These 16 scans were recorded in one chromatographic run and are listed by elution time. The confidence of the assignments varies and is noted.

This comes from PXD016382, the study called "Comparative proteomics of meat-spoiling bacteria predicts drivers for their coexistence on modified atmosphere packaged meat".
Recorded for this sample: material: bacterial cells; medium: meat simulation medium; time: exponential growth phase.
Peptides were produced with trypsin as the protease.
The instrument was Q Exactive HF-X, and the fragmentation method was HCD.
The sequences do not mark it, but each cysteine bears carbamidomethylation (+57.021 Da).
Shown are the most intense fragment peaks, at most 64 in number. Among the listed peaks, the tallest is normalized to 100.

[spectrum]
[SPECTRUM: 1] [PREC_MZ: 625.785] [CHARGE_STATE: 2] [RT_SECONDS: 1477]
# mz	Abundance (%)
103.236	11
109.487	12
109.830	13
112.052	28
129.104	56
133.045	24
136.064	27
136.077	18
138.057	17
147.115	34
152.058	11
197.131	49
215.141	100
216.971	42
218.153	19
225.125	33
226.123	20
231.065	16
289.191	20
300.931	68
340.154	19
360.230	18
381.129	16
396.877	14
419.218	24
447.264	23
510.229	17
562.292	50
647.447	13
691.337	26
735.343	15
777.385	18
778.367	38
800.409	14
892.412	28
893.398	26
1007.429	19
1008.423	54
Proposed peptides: {"ELDDSEN[Deamidated]SAAAK": "very high, 99%"}
PTMs: deamidation on N7
Elemental formula: C49H79N13O25
Peak annotations:
| m/z | ion |
|---|---|
| 215.141 | a2+ |
| 129.104 | y1-H2O+ |
| 1008.423 | y10+ |
| 562.292 | y6+ |
| 778.367 | y8+ |
| 147.115 | y1+ |
| 225.125 | b2-H2O+ |
| 893.398 | y9+ |
| 691.337 | y7+ |
| 447.264 | y5+ |
| 289.191 | y3+ |
| 340.154 | b3-H2O+ |
| 218.153 | y2+ |
| 360.230 | y4+ |
| 231.065 | internal DD |

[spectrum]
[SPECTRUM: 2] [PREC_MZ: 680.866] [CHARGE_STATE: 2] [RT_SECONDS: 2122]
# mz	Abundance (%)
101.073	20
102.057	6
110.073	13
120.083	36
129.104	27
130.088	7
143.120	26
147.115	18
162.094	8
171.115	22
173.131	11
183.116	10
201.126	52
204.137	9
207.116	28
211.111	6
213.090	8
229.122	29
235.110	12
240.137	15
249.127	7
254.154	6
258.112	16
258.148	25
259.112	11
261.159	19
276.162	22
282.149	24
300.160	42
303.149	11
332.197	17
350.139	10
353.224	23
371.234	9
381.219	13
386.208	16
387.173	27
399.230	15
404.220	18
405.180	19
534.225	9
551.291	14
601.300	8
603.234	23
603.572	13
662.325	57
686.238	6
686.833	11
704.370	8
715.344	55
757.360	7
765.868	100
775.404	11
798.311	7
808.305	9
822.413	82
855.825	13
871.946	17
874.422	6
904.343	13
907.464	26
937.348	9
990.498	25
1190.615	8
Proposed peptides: {"AVSISQATNNVEK": "very high, 99%"}
PTMs: none
Elemental formula: C56H97N17O22
Taxon: Brochothrix thermosphacta
Peak annotations:
| m/z | ion |
|---|---|
| 129.104 | y1-H2O+ |
| 143.120 | a2+ |
| 258.148 | b3+ |
| 990.498 | y9+ |
| 353.224 | b4-H2O+ |
| 276.162 | y2+ |
| 171.115 | b2+ |
| 101.073 | imm Q |
| 147.115 | y1+ |
| 240.137 | b3-H2O+ |
| 775.404 | y7+ |
| 371.234 | b4+ |
| 1190.615 | y11+ |
| 704.370 | y6+ |
| 130.088 | y1-NH3+ |
| 102.057 | imm E |

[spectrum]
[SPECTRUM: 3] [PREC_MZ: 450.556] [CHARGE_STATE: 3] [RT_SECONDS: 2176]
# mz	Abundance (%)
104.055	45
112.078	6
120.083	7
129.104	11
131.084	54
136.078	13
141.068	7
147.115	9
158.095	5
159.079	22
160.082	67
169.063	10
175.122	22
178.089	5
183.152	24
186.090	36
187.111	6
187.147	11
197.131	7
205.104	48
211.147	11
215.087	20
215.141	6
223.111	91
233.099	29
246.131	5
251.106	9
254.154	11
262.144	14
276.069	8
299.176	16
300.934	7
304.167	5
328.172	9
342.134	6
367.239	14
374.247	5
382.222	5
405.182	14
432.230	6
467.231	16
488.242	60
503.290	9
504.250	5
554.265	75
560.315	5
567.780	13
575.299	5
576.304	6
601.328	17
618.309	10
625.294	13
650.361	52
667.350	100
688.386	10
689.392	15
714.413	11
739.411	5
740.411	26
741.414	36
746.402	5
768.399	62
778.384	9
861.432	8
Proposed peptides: {"VDCLDKWQER isolated at M+1": "high, 90%"}
PTMs: only the fixed ones
Elemental formula: C57H89N17O19S
Taxon: Brochothrix thermosphacta
Peak annotations:
| m/z | ion |
|---|---|
| 175.122 | y1+ |
| 625.294 | y9++ |
| 567.780 | y8++ |
| 618.309 | y4+ |
| 861.432 | y6+ |
| 432.230 | y3+ |
| 187.111 | a2+ |
| 304.167 | y2+ |
| 746.402 | y5+ |
| 158.095 | y1-NH3+ |

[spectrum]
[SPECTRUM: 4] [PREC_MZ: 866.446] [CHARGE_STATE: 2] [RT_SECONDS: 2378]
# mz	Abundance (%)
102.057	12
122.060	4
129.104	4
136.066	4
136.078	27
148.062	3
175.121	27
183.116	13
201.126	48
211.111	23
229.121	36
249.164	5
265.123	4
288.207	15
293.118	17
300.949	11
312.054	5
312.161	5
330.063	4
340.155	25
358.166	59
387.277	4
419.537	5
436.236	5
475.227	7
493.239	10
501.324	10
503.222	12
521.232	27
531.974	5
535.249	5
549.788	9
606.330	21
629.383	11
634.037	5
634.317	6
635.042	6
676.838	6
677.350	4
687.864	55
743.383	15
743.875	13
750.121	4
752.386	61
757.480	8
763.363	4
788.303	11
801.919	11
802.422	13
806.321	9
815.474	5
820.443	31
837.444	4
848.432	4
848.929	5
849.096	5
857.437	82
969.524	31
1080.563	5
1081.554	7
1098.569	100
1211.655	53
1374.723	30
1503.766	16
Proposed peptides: {"EVEYIED[Dehydrated]DKQNVIR": "low, 45%", "EVEYIEDD[Dehydrated]KQNVIR": "low, 45%"}
Taxon: Brochothrix thermosphacta
Peak annotations (first sequence):
| m/z | ion |
|---|---|
| 1098.569 | y9+ |
| 857.437 | p-H2O++ |
| 752.386 | y12++ |
| 358.166 | b3+ |
| 687.864 | y11++ |
| 1211.655 | y10+ |
| 201.126 | a2+ |
| 229.121 | b2+ |
| 969.524 | y8+ |
| 1374.723 | y11+ |
| 136.078 | imm Y |
| 175.121 | y1+ |
| 521.232 | b4+ |
| 340.155 | b3-H2O+ |
| 211.111 | b2-H2O+ |
| 606.330 | y10++ |
| 293.118 | internal EY |
| 1503.766 | y12+ |
| 743.383 | y12-H2O++ |
| 288.207 | y2+ |
| 802.422 | y13++ iso1 |
| 743.875 | y12-NH3++ |
| 102.057 | a1+ |
| 503.222 | b4-H2O+ |
| 801.919 | y13++ |
| 629.383 | y5+ |
| 493.239 | a4+ |
| 501.324 | y4+ |
| 549.788 | y9++ |
| 757.480 | y6+ |
| 634.317 | b5+ |
| 1080.563 | y9-H2O+ |
| 535.249 | internal EYIE |
| 387.277 | y3+ |
| 265.123 | internal EY-CO |
| 763.363 | b6+ |

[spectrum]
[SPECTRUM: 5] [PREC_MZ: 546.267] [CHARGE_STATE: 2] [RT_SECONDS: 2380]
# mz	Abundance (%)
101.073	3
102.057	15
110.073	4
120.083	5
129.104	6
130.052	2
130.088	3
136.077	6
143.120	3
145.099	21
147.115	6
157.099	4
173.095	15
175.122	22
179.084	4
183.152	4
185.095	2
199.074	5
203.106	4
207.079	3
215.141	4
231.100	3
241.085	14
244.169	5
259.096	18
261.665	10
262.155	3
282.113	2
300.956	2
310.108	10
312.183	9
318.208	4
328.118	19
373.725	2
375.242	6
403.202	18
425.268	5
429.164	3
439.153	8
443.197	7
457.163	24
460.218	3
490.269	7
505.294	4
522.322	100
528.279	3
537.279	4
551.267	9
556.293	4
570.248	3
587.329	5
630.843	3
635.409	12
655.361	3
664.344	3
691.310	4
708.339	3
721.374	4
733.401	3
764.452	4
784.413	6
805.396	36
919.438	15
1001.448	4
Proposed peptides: {"TANPW[Dioxidation]DLSR": "high, 90%"}
PTMs: dioxidation on W5
Elemental formula: C46H70N14O17
Taxon: Brochothrix thermosphacta
Peak annotations:
| m/z | ion |
|---|---|
| 805.396 | y6+ |
| 175.122 | y1+ |
| 145.099 | a2+ |
| 403.202 | y6++ |
| 173.095 | b2+ |
| 919.438 | y7+ |
| 490.269 | y4+ |
| 375.242 | y3+ |
| 691.310 | y5-NH3+ |
| 262.155 | y2+ |
| 708.339 | y5+ |

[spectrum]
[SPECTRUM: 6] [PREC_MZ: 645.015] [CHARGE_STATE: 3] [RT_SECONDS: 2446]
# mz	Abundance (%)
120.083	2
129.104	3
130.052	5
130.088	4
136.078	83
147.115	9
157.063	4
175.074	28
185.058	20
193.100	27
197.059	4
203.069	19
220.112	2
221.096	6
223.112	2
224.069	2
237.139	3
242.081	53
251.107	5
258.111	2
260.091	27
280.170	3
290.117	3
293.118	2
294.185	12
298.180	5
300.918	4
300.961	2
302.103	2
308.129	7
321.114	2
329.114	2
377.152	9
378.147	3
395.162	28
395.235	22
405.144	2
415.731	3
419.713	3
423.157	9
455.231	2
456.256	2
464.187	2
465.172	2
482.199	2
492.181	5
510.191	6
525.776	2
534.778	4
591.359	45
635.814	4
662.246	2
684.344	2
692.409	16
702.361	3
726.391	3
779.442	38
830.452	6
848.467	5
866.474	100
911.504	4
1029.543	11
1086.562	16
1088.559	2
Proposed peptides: {"ALAFLKDSGYSSTPVTFK isolated at M+1": "very high, 99%"}
PTMs: none
Elemental formula: C90H138N20O27
Taxon: Brochothrix thermosphacta
Peak annotations:
| m/z | ion |
|---|---|
| 866.474 | y8+ |
| 136.078 | imm Y |
| 242.081 | internal DSG-H2O |
| 591.359 | y5+ |
| 779.442 | y7+ |
| 395.162 | internal SGYS |
| 175.074 | internal SS |
| 193.100 | internal GY-CO |
| 260.091 | internal DSG |
| 395.235 | y3+ |
| 185.058 | internal DS-H2O |
| 203.069 | internal DS |
| 1086.562 | y10+ |
| 692.409 | y6+ |
| 294.185 | y2+ |
| 1029.543 | y9+ |
| 423.157 | internal DSGY |
| 147.115 | y1+ |
| 308.129 | internal SGY |
| 221.096 | internal GY |
| 251.107 | internal YS |
| 298.180 | internal TPV |
| 848.467 | y8-H2O+ |
| 534.778 | y10-H2O++ |
| 130.088 | y1-NH3+ |
| 157.063 | internal SS-H2O |
| 635.814 | y12-H2O++ |
| 129.104 | y1-H2O+ |
| 290.117 | internal SGY-H2O |
| 280.170 | internal TPV-H2O |
| 223.112 | internal YS-CO |
| 120.083 | imm F |

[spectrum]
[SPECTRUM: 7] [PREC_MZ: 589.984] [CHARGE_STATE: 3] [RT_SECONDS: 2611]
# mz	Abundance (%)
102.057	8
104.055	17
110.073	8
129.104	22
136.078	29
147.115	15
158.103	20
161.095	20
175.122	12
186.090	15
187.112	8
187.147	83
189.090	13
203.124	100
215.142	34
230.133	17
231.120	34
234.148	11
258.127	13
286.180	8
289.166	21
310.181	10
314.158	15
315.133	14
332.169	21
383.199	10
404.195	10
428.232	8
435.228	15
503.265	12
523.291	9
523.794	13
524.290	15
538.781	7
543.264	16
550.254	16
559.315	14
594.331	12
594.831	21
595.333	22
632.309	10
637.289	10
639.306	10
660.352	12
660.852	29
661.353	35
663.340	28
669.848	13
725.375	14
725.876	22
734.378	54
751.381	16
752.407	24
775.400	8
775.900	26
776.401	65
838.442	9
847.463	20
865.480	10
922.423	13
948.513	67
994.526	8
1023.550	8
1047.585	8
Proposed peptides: {"KPILPSEEELEVN[Deamidated]NR": "moderate, 75%", "KPILPSEEELEVNN[Deamidated]R": "very low, 10%"}
Taxon: Brochothrix thermosphacta
Peak annotations (first sequence):
| m/z | ion |
|---|---|
| 289.166 | y2+ |
| 503.265 | y4+ |
| 175.122 | y1+ |
| 632.309 | y5+ |
| 404.195 | y3+ |
| 102.057 | imm E |
| 1023.550 | b9+ |

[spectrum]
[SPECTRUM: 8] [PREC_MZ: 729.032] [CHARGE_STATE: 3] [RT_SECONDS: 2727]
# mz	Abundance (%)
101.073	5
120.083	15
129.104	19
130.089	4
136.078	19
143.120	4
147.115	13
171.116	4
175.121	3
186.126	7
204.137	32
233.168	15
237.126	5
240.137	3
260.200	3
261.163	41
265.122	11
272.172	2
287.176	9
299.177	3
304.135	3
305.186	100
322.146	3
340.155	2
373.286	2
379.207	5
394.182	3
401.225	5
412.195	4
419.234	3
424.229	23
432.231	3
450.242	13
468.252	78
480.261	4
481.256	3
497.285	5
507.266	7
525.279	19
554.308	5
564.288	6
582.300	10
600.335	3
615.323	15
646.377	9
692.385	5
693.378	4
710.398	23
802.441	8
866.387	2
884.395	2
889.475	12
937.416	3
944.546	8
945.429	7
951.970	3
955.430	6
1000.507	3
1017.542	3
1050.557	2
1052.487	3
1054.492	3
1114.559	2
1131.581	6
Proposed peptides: {"EKGN[Deamidated]SYGFAVNQSGNEELLK": "high, 85%"}
PTMs: deamidation on N4
Elemental formula: C94H145N25O35
Taxon: Brochothrix thermosphacta
Peak annotations:
| m/z | ion |
|---|---|
| 129.104 | y1-H2O+ |
| 136.078 | imm Y |
| 120.083 | imm F |
| 147.115 | y1+ |
| 889.475 | y8+ |
| 287.176 | a3+ |
| 802.441 | y7+ |
| 955.430 | b9+ |
| 1131.581 | y10+ |
| 101.073 | imm Q |
| 130.089 | y1-NH3+ |
| 1017.542 | y9+ |
| 260.200 | y2+ |
| 1000.507 | y9-NH3+ |
| 240.137 | b2-H2O+ |
| 937.416 | b9-H2O+ |
| 1054.492 | b10+ |
| 1114.559 | y10-NH3+ |
| 884.395 | b8+ |
| 866.387 | b8-H2O+ |
| 373.286 | y3+ |

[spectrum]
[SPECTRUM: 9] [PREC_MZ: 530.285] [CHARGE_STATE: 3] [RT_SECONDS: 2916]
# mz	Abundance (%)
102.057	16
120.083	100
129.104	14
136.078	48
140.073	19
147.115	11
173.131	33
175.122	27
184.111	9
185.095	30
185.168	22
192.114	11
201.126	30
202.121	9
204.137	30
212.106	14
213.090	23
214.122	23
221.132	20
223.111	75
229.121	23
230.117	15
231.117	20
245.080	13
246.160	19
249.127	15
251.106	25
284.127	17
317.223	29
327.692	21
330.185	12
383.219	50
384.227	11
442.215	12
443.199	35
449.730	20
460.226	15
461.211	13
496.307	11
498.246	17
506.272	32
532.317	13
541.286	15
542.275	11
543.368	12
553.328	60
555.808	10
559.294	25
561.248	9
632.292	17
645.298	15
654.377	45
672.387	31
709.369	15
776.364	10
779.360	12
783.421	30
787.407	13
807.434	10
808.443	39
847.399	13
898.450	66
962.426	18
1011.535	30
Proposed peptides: {"QTFTVIDETGIHAR isolated at M+1": "high, 90%"}
PTMs: none
Elemental formula: C69H110N20O23
Peak annotations:
| m/z | ion |
|---|---|
| 120.083 | imm F |
| 898.450 | y8+ |
| 553.328 | y5+ |
| 383.219 | y3+ |
| 654.377 | y6+ |
| 173.131 | internal TV-CO |
| 506.272 | y9++ |
| 672.387 | b6-H2O+ |
| 1011.535 | y9+ |
| 201.126 | internal TV |
| 783.421 | y7+ |
| 175.122 | y1+ |
| 559.294 | b5-H2O+ |
| 229.121 | internal ID |
| 213.090 | b2-NH3+ |
| 327.692 | y6++ |
| 231.117 | internal TF-H2O |
| 221.132 | internal TF-CO |
| 449.730 | y8++ |
| 246.160 | y2+ |
| 102.057 | imm E |
| 249.127 | internal TF |
| 230.117 | b2+ |
| 460.226 | b4-H2O+ |
| 212.106 | b2-H2O+ |
| 461.211 | b4-NH3+ |
| 787.407 | b7-H2O+ |
| 245.080 | internal DE |
| 192.114 | y3++ |
| 496.307 | y4+ |
| 555.808 | y10++ |
| 202.121 | a2+ |

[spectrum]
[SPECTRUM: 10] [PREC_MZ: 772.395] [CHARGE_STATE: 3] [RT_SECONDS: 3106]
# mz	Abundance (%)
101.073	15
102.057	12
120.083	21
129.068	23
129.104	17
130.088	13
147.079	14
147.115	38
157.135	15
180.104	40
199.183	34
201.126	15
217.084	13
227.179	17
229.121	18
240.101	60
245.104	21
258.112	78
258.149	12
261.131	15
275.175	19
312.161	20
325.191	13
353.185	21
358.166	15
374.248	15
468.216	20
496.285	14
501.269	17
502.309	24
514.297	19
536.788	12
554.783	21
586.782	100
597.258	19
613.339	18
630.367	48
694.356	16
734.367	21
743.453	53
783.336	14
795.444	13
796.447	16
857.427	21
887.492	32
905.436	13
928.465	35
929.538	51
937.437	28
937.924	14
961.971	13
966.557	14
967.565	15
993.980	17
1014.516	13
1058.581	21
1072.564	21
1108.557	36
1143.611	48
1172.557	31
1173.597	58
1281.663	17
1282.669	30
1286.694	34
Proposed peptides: {"ANSGHPGLPLGAAPM[Oxidation]AYTLW[Dioxidation]SR": "very low, 35%"}
Peak annotations:
| m/z | ion |
|---|---|
| 586.782 | y9++ |
| 1143.611 | b13+ |
| 1108.557 | y9-CH4SO+ |
| 928.465 | y7+ |
| 1172.557 | y9+ |
| 857.427 | y6+ |
| 734.367 | b8+ |
| 554.783 | y9-CH4SO++ |
| 1072.564 | b12+ |
| 501.269 | b11++ |
| 694.356 | y5+ |
| 536.788 | b12++ |

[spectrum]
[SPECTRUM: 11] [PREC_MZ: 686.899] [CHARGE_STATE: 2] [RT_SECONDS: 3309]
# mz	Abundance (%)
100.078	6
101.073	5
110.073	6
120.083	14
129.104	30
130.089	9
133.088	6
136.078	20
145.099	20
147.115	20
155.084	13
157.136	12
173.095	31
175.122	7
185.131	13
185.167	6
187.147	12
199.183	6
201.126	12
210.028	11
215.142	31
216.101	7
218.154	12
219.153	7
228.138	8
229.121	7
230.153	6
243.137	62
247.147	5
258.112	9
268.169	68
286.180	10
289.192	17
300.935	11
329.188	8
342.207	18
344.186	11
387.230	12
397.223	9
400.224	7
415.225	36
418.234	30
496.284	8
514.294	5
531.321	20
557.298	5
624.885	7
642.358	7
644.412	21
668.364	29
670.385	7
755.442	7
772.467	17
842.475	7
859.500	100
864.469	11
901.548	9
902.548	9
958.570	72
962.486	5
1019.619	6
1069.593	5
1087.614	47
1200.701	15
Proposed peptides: {"ATLEVSQLIEAAK": "very high, 99%"}
PTMs: none
Elemental formula: C60H105N15O21
Taxon: Brochothrix thermosphacta
Peak annotations:
| m/z | ion |
|---|---|
| 859.500 | y8+ |
| 958.570 | y9+ |
| 268.169 | b3-H2O+ |
| 243.137 | internal LE |
| 1087.614 | y10+ |
| 415.225 | b4+ |
| 173.095 | b2+ |
| 215.142 | internal TL |
| 418.234 | y4+ |
| 129.104 | y1-H2O+ |
| 644.412 | y6+ |
| 147.115 | y1+ |
| 531.321 | y5+ |
| 145.099 | a2+ |
| 342.207 | internal LEV |
| 289.192 | y3+ |
| 772.467 | y7+ |
| 1200.701 | y11+ |
| 155.084 | b2-H2O+ |
| 387.230 | a4+ |
| 218.154 | y2+ |
| 201.126 | y2-NH3+ |
| 187.147 | internal TL-CO |
| 344.186 | internal TLE |
| 286.180 | b3+ |
| 130.089 | y1-NH3+ |
| 329.188 | internal SQL |
| 496.284 | b5-H2O+ |
| 229.121 | internal EV |
| 216.101 | internal SQ |
| 400.224 | y4-H2O+ |
| 755.442 | y7-NH3+ |
| 842.475 | b8+ |
| 514.294 | b5+ |
| 101.073 | imm Q |

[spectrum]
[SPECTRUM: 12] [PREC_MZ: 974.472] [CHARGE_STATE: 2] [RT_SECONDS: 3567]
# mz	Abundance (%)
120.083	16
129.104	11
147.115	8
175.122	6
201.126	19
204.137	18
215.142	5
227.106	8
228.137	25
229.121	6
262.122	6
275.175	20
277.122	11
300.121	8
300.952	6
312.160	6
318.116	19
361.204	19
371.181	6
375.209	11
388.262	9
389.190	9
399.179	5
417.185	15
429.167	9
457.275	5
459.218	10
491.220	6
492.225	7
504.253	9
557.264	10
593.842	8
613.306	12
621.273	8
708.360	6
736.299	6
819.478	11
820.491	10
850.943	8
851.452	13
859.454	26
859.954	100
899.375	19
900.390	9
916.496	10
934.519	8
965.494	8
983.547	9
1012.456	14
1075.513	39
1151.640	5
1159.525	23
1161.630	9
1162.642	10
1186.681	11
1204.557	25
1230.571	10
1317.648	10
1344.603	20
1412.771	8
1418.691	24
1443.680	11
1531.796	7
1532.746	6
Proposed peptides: {"LNFEVNAFIYDEEMGR isolated at M+1": "very high, 99%"}
PTMs: none
Elemental formula: C87H127N21O28S
Peak annotations:
| m/z | ion |
|---|---|
| 228.137 | b2+ |
| 1159.525 | y9+ |
| 1344.603 | y11+ |
| 899.375 | y7+ |
| 120.083 | imm F |
| 1012.456 | y8+ |
| 1443.680 | y12+ |
| 375.209 | b3+ |
| 1230.571 | y10+ |
| 504.253 | b4+ |
| 621.273 | y5+ |
| 492.225 | y4+ |
| 736.299 | y6+ |
| 175.122 | y1+ |

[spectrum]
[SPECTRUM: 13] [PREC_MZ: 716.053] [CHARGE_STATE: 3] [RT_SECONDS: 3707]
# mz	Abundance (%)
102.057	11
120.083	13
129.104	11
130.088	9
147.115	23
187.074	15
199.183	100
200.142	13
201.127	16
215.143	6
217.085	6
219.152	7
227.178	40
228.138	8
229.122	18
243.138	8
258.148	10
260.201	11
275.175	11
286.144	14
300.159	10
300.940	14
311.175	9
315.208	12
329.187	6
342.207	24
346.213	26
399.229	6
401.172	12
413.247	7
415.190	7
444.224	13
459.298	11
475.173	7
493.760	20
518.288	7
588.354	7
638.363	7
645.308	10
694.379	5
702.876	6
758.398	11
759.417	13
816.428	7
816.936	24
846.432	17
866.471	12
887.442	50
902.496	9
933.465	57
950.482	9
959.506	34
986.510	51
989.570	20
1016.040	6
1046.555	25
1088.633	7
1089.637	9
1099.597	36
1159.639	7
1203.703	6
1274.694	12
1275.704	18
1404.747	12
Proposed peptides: {"MREDILEVLISEEEIAQK isolated at M+1": "very high, 99%"}
PTMs: none
Elemental formula: C92H157N23O33S
Taxon: Brochothrix thermosphacta
Peak annotations:
| m/z | ion |
|---|---|
| 933.465 | y8+ |
| 986.510 | b8+ |
| 887.442 | b7+ |
| 1099.597 | b9+ |
| 346.213 | y3+ |
| 1046.555 | y9+ |
| 342.207 | internal DIL |
| 147.115 | y1+ |
| 493.760 | b8++ |
| 846.432 | y7+ |
| 444.224 | b7++ |
| 102.057 | imm E |
| 129.104 | y1-H2O+ |
| 758.398 | b6+ |
| 459.298 | y4+ |
| 275.175 | y2+ |
| 645.308 | b5+ |
| 258.148 | y2-NH3+ |
| 130.088 | y1-NH3+ |
| 1159.639 | y10+ |
| 475.173 | internal SEEE |
| 329.187 | y3-NH3+ |
| 694.379 | y12++ |

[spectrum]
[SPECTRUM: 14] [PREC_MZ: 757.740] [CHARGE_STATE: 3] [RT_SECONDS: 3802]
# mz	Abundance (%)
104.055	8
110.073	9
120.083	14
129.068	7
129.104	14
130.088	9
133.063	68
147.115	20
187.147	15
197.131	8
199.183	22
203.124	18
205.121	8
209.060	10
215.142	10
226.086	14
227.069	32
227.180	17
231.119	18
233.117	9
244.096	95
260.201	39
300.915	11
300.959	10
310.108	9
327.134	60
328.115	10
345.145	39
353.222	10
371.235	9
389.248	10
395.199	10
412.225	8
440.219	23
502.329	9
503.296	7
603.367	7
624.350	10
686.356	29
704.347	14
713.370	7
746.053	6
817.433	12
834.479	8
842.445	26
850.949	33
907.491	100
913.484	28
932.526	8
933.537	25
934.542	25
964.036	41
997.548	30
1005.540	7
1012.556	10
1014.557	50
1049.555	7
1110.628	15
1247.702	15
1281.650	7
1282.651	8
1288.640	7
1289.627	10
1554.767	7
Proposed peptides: {"DQTIIDGLGE[Dehydrated]HIYANFLELK": "low, 45%", "DQTIID[Dehydrated]GLGEHIYANFLELK": "low, 40%"}
Taxon: Brochothrix thermosphacta
Peak annotations (first sequence):
| m/z | ion |
|---|---|
| 907.491 | y16++ |
| 244.096 | b2+ |
| 327.134 | b3-H2O+ |
| 1014.557 | y18++ |
| 964.036 | y17++ |
| 260.201 | y2+ |
| 345.145 | b3+ |
| 850.949 | y15++ |
| 227.069 | b2-NH3+ |
| 997.548 | y8+ |
| 913.484 | b9+ |
| 440.219 | b4-H2O+ |
| 199.183 | internal II-CO |
| 147.115 | y1+ |
| 227.180 | internal II |
| 1110.628 | y9+ |
| 1247.702 | y10+ |
| 187.147 | internal TI-CO |
| 129.104 | y1-H2O+ |
| 120.083 | imm F |
| 226.086 | b2-H2O+ |
| 215.142 | internal TI |
| 328.115 | b3-NH3+ |
| 389.248 | y3+ |
| 624.350 | y10++ |
| 110.073 | imm H |
| 502.329 | y4+ |
| 130.088 | y1-NH3+ |
| 371.235 | y3-H2O+ |
| 834.479 | y7+ |
| 197.131 | internal TI-H2O |
| 503.296 | internal FLEL |

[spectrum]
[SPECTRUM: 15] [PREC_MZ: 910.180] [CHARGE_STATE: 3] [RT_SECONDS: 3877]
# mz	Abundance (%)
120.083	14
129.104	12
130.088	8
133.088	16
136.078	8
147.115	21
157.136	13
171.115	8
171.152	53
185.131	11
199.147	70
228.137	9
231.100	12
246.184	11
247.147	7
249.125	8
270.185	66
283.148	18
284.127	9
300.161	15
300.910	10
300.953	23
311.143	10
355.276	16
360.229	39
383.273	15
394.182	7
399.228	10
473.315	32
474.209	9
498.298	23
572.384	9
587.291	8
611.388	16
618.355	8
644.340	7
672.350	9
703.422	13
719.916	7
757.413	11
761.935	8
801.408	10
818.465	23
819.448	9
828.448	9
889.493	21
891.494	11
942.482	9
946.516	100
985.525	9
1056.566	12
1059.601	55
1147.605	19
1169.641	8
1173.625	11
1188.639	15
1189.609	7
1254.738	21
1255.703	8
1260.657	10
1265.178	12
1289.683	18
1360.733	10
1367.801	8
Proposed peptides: {"VVAIDISDEKLALATELGADMVINVK isolated at M+1": "very high, 99%"}
PTMs: none
Elemental formula: C120H207N29O40S
Peak annotations:
| m/z | ion |
|---|---|
| 946.516 | y9+ |
| 199.147 | b2+ |
| 270.185 | b3+ |
| 1059.601 | y10+ |
| 171.152 | a2+ |
| 360.229 | y3+ |
| 473.315 | y4+ |
| 818.465 | y7+ |
| 498.298 | b5+ |
| 889.493 | y8+ |
| 147.115 | y1+ |
| 1289.683 | y12+ |
| 355.276 | a4+ |
| 611.388 | b6+ |
| 300.161 | internal AID |
| 1188.639 | y11+ |
| 383.273 | b4+ |
| 157.136 | internal AI-CO |
| 703.422 | y6+ |
| 129.104 | y1-H2O+ |
| 231.100 | internal TE |
| 185.131 | internal AI |
| 246.184 | y2+ |
| 399.228 | internal VAID |
| 1360.733 | y13+ |
| 572.384 | y5+ |
| 942.482 | b9+ |
| 672.350 | y13-NH3++ |
| 228.137 | internal IN |
| 761.935 | b15-NH3++ |
| 171.115 | internal VA |
| 1367.801 | b13+ |
| 130.088 | y1-NH3+ |
| 719.916 | b14++ |

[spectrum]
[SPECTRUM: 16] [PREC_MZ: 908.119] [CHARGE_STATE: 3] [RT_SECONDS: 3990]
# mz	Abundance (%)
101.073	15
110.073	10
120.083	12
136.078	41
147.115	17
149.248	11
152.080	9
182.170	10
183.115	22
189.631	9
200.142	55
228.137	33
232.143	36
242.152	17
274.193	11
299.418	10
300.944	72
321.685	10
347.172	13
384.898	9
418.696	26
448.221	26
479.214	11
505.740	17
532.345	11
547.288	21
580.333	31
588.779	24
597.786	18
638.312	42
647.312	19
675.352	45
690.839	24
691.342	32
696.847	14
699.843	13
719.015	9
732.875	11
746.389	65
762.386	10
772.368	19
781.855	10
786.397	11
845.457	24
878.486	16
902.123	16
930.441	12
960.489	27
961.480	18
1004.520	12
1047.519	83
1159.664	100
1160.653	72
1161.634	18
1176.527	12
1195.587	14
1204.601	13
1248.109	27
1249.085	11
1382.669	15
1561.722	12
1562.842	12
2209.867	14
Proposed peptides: {"QVSVN[Deamidated]EYAHALADYLSDVAQVTDGR": "low, 55%", "QVSVNEYAHALADYLSDVAQVTDGR isolated at M+1": "very low, 30%"}
Taxon: Brochothrix thermosphacta
Peak annotations (first sequence):
| m/z | ion |
|---|---|
| 1047.519 | y10+ |
| 746.389 | y7+ |
| 200.142 | a2+ |
| 675.352 | y6+ |
| 136.078 | imm Y |
| 232.143 | y2+ |
| 228.137 | b2+ |
| 960.489 | y9+ |
| 1248.109 | y23++ |
| 448.221 | y4+ |
| 845.457 | y8+ |
| 547.288 | y5+ |
| 101.073 | a1+ |
| 1195.587 | b11-H2O+ |
| 347.172 | y3+ |
| 930.441 | b17-H2O++ |
| 110.073 | imm H |